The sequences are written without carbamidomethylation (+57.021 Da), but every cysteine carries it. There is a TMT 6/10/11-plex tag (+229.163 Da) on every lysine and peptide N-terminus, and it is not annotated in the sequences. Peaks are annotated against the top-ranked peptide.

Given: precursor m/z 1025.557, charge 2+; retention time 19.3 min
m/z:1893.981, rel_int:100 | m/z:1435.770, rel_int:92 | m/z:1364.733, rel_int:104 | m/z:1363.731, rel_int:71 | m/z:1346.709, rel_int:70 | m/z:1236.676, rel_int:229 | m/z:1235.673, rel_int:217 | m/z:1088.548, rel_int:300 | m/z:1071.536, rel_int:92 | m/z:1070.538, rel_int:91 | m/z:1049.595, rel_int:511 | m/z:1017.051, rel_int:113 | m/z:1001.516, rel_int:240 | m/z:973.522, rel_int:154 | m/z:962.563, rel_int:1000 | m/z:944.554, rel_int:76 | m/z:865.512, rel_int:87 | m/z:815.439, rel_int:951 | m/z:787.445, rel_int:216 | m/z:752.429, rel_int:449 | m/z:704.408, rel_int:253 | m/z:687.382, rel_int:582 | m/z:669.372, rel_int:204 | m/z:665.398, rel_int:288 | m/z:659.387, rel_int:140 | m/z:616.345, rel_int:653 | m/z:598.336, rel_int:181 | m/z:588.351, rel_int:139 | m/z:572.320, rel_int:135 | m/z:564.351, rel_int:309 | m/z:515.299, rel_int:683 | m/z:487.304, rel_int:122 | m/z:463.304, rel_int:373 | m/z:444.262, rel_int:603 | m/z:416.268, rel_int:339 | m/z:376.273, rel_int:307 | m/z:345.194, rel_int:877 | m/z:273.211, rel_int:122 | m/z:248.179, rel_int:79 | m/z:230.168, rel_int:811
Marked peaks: 962.563 [y7]; 815.439 [b6]; 345.194 [b1]; 230.168 [cleaved tag]; 515.299 [b3]; 616.345 [b4]; 444.262 [b2]; 687.382 [b5]; 1049.595 [y8]; 752.429 [y5]; 463.304 [y2]; 416.268 [a2]; 564.351 [y3]; 376.273 [y1]; 1088.548 [b8]; 665.398 [y4]; 1001.516 [b7]; 1236.676 [y9 13C]; 1235.673 [y9]; 787.445 [a6]; 669.372 [b5-H2O]; 598.336 [b4-H2O]; 973.522 [a7]; 659.387 [a5]; 588.351 [a4]; 487.304 [a3]; 1017.051 [prec-NH3(2+)]; 1364.733 [y10 13C]; 1071.536 [b8-H2O 13C]; 1070.538 [b8-H2O]; 865.512 [y6]; 944.554 [y7-H2O]; 1363.731 [y10]; 1346.709 [y10-NH3]
Leading candidate: DVATAQWSPLSTTSK
Chance of being right: 0.99
PTMs: only the fixed ones
Monoisotopic mass: 2049.1148 Da
Share of listed intensity explained: 94%
Bonds covered: 14 of 14
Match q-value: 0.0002
Precursor neutral mass: 2049.099 Da
Stretches of unproven order: none

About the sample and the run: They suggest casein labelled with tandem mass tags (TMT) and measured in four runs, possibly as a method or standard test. Digestion of the proteins employed trypsin. MS/MS fragmentation: HCD.